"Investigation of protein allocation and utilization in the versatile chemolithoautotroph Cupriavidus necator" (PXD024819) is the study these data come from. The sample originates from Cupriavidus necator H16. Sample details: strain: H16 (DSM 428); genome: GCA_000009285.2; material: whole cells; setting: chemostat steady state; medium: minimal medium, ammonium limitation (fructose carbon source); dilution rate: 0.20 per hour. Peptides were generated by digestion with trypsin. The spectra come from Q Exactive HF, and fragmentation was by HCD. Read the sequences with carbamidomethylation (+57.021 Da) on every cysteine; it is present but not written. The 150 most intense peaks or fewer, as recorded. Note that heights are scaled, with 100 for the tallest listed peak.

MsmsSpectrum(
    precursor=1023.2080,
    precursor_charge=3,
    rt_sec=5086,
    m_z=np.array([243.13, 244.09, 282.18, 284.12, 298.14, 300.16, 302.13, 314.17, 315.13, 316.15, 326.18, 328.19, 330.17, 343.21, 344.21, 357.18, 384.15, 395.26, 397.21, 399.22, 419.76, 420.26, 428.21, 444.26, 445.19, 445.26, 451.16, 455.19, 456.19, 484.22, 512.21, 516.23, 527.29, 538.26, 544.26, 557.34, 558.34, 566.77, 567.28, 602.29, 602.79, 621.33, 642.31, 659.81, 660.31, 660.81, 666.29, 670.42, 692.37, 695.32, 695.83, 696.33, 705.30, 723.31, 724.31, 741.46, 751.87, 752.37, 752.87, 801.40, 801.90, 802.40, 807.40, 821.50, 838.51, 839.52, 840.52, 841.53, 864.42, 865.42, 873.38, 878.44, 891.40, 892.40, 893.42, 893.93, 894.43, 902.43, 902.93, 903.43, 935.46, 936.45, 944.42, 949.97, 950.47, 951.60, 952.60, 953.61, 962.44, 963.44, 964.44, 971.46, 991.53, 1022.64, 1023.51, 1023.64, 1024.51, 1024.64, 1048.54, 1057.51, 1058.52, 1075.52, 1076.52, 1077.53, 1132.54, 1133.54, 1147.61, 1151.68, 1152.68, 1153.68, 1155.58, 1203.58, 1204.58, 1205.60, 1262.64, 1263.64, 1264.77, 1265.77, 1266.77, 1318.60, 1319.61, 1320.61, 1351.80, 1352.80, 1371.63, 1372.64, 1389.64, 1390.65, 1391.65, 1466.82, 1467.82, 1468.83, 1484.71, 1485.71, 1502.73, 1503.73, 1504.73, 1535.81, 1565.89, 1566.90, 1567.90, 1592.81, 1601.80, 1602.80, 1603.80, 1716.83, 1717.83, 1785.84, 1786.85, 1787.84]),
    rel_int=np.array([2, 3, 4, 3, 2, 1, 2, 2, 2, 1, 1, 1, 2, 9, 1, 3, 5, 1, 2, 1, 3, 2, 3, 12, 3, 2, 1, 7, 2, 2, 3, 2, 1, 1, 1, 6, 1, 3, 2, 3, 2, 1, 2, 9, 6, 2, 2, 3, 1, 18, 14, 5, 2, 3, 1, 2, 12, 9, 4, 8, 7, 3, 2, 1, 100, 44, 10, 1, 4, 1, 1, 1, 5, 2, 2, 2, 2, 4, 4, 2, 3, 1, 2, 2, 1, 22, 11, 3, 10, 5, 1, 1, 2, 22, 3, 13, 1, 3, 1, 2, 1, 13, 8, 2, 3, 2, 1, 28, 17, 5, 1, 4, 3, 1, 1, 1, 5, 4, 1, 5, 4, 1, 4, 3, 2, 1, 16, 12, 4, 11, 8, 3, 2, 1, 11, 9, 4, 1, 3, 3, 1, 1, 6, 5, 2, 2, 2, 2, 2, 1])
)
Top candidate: YGYAGPGGPAALGADALVDSLEALPALLTPAR [secure, 99%]
Modified residues: none
Elemental formula: C139H219N35O43
Theoretical neutral mass: 3066.6026 Da
Bonds covered: 24 of 31
Source protein: Phosphoglycolate phosphatase, plasmid (cbbZP, P40853)
Location: 195-226
Taxon: Cupriavidus necator
Labelled peaks:
int. LE: 243.13
int. GAD: 244.09
int. ALP: 282.18
int. VDS-H2O: 284.12
int. DSL-H2O: 298.14
int. DAL: 300.16
int. VDS: 302.13
int. LEA: 314.17
int. GADA: 315.13
int. DSL: 316.15
y3-NH3: 326.18
int. LVD: 328.19
int. SLE: 330.17
y3: 343.21
y3 isotope: 344.21
int. LGAD: 357.18
b3: 384.15
int. LPAL: 395.26
int. DALV: 399.22
y8++: 419.76
y8++ isotope: 420.26
y4: 444.26
int. DSLE: 445.19
y4 isotope: 445.26
b4: 455.19
b4 isotope: 456.19
a5: 484.22
b5: 512.21
y5: 557.34
y5 isotope: 558.34
b7: 666.29
y6: 670.42
b8-H2O: 705.30
b8: 723.31
y7: 741.46
y8: 838.51
y8 isotope: 839.52
y8 2nd isotope: 840.52
y8 3rd isotope: 841.53
b10: 891.40
b10 isotope: 892.40
b11-H2O: 944.42
y9: 951.60
y9 isotope: 952.60
y9 2nd isotope: 953.61
b11: 962.44
b11 isotope: 963.44
b11 2nd isotope: 964.44
b12-H2O: 1057.51
b12-H2O isotope: 1058.52
b12: 1075.52
b12 isotope: 1076.52
b12 2nd isotope: 1077.53
b13: 1132.54
b13 isotope: 1133.54
y11: 1151.68
y11 isotope: 1152.68
y11 2nd isotope: 1153.68
b14: 1203.58
b14 isotope: 1204.58
y12: 1264.77
y12 isotope: 1265.77
y12 2nd isotope: 1266.77
b15: 1318.60
b15 isotope: 1319.61
b15 2nd isotope: 1320.61
y13: 1351.80
y13 isotope: 1352.80
b16-H2O: 1371.63
b16-H2O isotope: 1372.64
b16: 1389.64
b16 isotope: 1390.65
b16 2nd isotope: 1391.65
y14: 1466.82
y14 isotope: 1467.82
y14 2nd isotope: 1468.83
b17-H2O: 1484.71
b17-H2O isotope: 1485.71
b17: 1502.73
b17 isotope: 1503.73
b17 2nd isotope: 1504.73
y15: 1565.89
y15 isotope: 1566.90
y15 2nd isotope: 1567.90
b18: 1601.80
b18 isotope: 1602.80
b18 2nd isotope: 1603.80
b19: 1716.83
b19 isotope: 1717.83
b20-H2O: 1785.84
b20-H2O isotope: 1786.85
b20-H2O 2nd isotope: 1787.84